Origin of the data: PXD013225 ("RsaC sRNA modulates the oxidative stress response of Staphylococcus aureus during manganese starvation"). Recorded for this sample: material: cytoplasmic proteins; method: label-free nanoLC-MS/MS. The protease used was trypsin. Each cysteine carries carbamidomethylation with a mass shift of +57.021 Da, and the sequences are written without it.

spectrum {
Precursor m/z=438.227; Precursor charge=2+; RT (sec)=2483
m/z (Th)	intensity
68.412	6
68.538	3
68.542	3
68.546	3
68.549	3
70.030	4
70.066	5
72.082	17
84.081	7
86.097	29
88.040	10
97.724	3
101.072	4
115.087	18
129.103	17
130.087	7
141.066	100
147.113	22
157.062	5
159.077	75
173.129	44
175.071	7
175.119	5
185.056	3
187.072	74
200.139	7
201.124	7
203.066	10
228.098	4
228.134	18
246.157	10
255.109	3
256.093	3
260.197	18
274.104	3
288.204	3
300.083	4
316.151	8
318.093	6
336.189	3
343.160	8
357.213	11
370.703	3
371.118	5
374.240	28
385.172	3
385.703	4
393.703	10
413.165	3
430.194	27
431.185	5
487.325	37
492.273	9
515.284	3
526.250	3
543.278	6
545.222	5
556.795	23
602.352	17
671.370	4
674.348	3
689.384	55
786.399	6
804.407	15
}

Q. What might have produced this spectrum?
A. ADSDINIK
Conf.: 99%

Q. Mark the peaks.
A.
159.077 → a(2)
187.072 → b(2)
689.384 → y(6)
487.325 → y(4)
86.097 → Imm-L/I
374.240 → y(3)
430.194 → int. SDIN
147.113 → y(1)
228.134 → int. IN
260.197 → y(2)
602.352 → y(5)
129.103 → y(1)-H2O
804.407 → y(7)
357.213 → y(3)-NH3
203.066 → int. DS
393.703 → y(7)-H2O²⁺
88.040 → Imm-D
343.160 → int. DIN
316.151 → int. SDI
130.087 → y(1)-NH3
175.071 → int. DS-CO
200.139 → int. IN-CO
84.081 → Imm-K-NH3
786.399 → y(7)-H2O
318.093 → int. DSD
371.118 → b(4)-H2O
671.370 → y(6)-H2O
300.083 → int. DSD-H2O
256.093 → b(3)-H2O
274.104 → b(3)
336.189 → y(6)-H2O²⁺
185.056 → int. DS-H2O